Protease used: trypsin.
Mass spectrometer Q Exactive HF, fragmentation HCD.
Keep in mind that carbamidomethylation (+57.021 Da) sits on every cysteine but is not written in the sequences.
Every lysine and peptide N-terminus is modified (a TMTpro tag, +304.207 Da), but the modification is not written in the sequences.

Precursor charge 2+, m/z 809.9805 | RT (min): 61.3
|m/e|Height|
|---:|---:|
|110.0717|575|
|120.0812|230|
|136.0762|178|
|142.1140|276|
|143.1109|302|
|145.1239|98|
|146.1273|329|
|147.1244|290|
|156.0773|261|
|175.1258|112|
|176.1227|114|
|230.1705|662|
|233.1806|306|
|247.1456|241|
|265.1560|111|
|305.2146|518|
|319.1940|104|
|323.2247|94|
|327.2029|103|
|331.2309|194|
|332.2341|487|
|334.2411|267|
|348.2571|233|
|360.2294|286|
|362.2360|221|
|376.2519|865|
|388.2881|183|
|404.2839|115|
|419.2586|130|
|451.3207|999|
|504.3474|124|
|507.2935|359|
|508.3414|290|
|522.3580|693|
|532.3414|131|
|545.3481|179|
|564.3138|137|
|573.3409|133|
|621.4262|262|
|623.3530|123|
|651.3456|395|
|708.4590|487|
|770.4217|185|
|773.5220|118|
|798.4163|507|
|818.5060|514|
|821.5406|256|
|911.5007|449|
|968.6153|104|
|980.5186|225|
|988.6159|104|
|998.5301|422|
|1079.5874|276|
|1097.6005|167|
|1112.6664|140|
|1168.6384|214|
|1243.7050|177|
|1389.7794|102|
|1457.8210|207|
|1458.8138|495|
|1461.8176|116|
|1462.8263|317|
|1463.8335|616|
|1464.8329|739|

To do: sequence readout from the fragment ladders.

A neutral mass of 1617.946 Da follows from the precursor at m/z 809.9805 with charge 2+.

y ladder, read from the C-terminal end, beginning with water plus a proton (19.018):
y1 451.3207: +432.3029 = K(+304.21)
y2 522.3580: +71.0373 = A
y3 621.4262: +99.0682 = V
y4 708.4590: +87.0328 = S
y5 821.5406: +113.0816 = L/I
y6 968.6153: +147.0747 = F
y8 1112.6664: +144.0511 = perhaps G + S (order unknown)
y9 1243.7050: +131.0386 = M
The whole peptide (MH+) lies 375.25 above the last y ion, matching A with the terminal +304.21

With a proton (1.007) as the starting point, the b ladder from the N-terminus reads:
b1 376.2519: +375.2446 = A with the terminal +304.21
b2 507.2935: +131.0416 = M
b3 564.3138: +57.0203 = G
b4 651.3456: +87.0318 = S
b5 798.4163: +147.0707 = F
b6 911.5007: +113.0844 = L/I
b7 998.5301: +87.0294 = S
b8 1097.6005: +99.0704 = V
b9 1168.6384: +71.0379 = A
From the last b ion to the whole peptide (MH+ - H2O): 432.30 = K(+304.21)

The peptide AMGSFLSVAK is the match, with a theoretical mass of 1617.941 Da. The ladders do not distinguish L from I.

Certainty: 99%
Fragment annotation: y_1 (451.3207), y_2 (522.3580), y_3 (621.4262), y_4 (708.4590), y_5 (821.5406), y_6 (968.6153), y_8 (1112.6664), y_9 (1243.7050), b_1 (376.2519), b_2 (507.2935), b_3 (564.3138), b_4 (651.3456), b_5 (798.4163), b_6 (911.5007), b_7 (998.5301), b_8 (1097.6005), b_9 (1168.6384), y_2-H2O (504.3474), b_7-H2O (980.5186), b_8-H2O (1079.5874), a_1 (348.2571), a_4 (623.3530), a_5 (770.4217), Imm-F (120.0812), intact tag (305.2146)